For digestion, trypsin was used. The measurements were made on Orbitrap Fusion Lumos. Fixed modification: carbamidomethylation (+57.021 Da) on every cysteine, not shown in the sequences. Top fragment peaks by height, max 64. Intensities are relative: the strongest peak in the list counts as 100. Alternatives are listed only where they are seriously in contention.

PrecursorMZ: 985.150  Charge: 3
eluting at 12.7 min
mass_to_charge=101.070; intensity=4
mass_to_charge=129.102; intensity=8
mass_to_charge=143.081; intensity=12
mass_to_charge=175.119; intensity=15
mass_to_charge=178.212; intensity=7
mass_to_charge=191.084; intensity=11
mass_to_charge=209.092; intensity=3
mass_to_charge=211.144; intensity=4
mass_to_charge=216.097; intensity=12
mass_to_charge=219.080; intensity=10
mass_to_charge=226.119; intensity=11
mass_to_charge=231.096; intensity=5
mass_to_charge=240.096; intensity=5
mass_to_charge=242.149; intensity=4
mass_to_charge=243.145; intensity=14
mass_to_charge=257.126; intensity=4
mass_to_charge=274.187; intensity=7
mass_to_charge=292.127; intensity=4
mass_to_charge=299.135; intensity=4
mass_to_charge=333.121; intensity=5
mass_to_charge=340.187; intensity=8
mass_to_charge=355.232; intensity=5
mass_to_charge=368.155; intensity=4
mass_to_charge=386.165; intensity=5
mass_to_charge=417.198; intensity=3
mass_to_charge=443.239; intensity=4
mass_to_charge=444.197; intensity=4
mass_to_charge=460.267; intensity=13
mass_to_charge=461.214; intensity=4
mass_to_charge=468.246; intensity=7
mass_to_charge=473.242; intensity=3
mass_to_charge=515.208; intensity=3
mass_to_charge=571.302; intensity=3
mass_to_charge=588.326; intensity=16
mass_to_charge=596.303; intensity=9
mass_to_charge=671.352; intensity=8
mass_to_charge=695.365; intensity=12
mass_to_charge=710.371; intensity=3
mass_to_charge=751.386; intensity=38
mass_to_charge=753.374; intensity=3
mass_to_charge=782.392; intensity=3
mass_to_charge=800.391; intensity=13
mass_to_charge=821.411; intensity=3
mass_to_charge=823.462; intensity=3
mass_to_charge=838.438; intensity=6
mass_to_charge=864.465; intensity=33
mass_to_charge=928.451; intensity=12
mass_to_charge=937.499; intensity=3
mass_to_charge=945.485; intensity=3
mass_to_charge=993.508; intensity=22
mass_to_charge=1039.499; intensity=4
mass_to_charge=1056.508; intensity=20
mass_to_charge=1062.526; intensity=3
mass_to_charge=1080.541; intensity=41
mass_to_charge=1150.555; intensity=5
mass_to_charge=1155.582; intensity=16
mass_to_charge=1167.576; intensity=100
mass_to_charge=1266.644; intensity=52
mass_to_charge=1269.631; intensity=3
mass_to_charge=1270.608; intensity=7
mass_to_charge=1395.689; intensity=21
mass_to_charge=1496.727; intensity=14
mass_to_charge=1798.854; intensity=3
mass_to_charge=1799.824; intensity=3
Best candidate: SMNKPLEQQVSTNTEVSSEIYQWVR - 0.99
Molecular formula: C127H201N35O44S
Bonds covered: 20 of 24
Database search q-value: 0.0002
Neutral mass: 2952.428 Da
Peaks accounted for: imm Q 101.070 | y_1 175.119 | a_2 191.084 | internal PL 211.144 | internal TN 216.097 | b_2 219.080 | internal TE 231.096 | internal NK 243.145 | y_2 274.187 | internal YQ 292.127 | b_3 333.121 | internal PLE 340.187 | internal EQQ-H2O 368.155 | internal EQQ 386.165 | internal TEVS 417.198 | y_3-NH3 443.239 | b_4-NH3 444.197 | y_3 460.267 | b_4 461.214 | internal PLEQ 468.246 | y_4-NH3 571.302 | y_4 588.326 | internal PLEQQ 596.303 | b_6 671.352 | internal PLEQQV 695.365 | y_5 751.386 | b_7-H2O 782.392 | b_7 800.391 | y_6 864.465 | b_8 928.451 | y_7 993.508 | b_9-NH3 1039.499 | b_9 1056.508 | y_8-H2O 1062.526 | y_8 1080.541 | y_9-NH3 1150.555 | b_10 1155.582 | y_9 1167.576 | y_10 1266.644 | y_11 1395.689 | y_12 1496.727 | y_15 1798.854